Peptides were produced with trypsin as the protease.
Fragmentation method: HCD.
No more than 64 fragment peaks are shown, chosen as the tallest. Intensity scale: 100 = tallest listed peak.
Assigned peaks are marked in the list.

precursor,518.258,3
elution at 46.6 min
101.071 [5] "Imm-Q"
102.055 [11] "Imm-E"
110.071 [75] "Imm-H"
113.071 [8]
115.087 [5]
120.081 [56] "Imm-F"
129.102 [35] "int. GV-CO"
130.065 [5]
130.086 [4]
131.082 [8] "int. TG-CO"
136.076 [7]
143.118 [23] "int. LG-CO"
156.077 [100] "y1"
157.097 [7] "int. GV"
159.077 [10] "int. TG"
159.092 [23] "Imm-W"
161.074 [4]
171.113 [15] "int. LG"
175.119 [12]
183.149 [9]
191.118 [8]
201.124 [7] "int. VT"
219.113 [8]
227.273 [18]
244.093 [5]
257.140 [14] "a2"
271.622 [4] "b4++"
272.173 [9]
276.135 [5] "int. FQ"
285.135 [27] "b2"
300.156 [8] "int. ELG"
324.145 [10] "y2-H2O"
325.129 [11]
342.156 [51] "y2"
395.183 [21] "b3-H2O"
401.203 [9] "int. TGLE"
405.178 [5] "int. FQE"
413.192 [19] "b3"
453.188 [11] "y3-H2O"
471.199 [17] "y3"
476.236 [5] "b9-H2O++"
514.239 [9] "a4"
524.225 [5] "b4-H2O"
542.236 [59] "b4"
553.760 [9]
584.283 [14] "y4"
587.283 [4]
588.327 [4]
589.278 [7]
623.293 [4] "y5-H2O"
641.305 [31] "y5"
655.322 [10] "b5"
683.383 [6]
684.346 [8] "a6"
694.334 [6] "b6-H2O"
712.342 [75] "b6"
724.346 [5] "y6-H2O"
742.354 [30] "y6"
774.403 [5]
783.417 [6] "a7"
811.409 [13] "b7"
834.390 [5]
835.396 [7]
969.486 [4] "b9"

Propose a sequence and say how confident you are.
HFQELGVTGLEWH
ID confidence: confident, 99%
Alternatives: none found

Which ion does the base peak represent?
The peak at m/z 156.077 belongs to y1, i.e. the last residue (H), charge 1+.

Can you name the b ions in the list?
b2, b3, b4, b5, b6, b7 and b9.

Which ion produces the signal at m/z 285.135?
It is b2 at m/z 285.135: the first 2 residues (HF), charge 1+.